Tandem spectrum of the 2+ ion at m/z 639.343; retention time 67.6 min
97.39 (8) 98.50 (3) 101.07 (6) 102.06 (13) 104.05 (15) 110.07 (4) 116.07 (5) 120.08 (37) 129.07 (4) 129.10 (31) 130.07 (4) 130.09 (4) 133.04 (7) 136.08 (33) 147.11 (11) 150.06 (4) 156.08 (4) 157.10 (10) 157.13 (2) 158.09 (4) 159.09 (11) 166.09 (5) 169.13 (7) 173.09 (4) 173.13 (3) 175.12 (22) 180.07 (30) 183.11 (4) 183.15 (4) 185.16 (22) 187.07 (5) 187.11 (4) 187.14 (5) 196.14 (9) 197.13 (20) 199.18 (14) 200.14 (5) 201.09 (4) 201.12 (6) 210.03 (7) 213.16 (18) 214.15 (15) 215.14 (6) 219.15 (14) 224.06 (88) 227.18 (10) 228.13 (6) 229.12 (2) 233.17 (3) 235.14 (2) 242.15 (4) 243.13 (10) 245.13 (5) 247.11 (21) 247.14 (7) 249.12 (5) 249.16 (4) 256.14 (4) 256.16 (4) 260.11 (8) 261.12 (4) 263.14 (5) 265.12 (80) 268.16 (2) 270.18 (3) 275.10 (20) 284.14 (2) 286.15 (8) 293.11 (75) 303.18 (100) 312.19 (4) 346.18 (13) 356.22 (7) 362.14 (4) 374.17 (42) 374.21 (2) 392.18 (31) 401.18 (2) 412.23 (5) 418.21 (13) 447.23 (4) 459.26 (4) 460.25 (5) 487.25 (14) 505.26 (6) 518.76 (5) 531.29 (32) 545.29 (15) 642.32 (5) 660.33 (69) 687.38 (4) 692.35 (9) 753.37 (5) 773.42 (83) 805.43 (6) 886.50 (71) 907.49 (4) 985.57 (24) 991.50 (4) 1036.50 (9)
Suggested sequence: EYVLLELDQR (confidence 99%)
Mods: none | Calculated mass: 1276.6663 Da | Backbone bonds with an ion: 8 of 9 | Order taken from the database: E1-Y2
Ion assignments: 101.07 = immonium Q | 102.06 = a1 | 136.08 = immonium Y | 158.09 = y1-NH3 | 175.12 = y1 | 185.16 = int. VL-CO | 199.18 = int. LL-CO | 201.12 = int. LD-CO | 213.16 = int. VL | 215.14 = int. LE-CO | 227.18 = int. LL | 229.12 = int. LD | 235.14 = int. YV-CO | 243.13 = int. LE | 263.14 = int. YV | 265.12 = a2 | 275.10 = b2-H2O | 286.15 = y2-NH3 | 293.11 = b2 | 303.18 = y2 | 356.22 = int. LLE | 374.17 = b3-H2O | 392.18 = b3 | 401.18 = y3-NH3 | 418.21 = y3 | 487.25 = b4-H2O | 505.26 = b4 | 531.29 = y4 | 642.32 = y5-H2O | 660.33 = y5 | 773.42 = y6 | 886.50 = y7 | 985.57 = y8

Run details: The sample comes from Porites lobata. Conditions of this sample: material: coral fragment; extract: host S9 post-mitochondrial protein fraction, tryptic digest. Protease used: trypsin. Instrument: Q Exactive (fragmentation by HCD).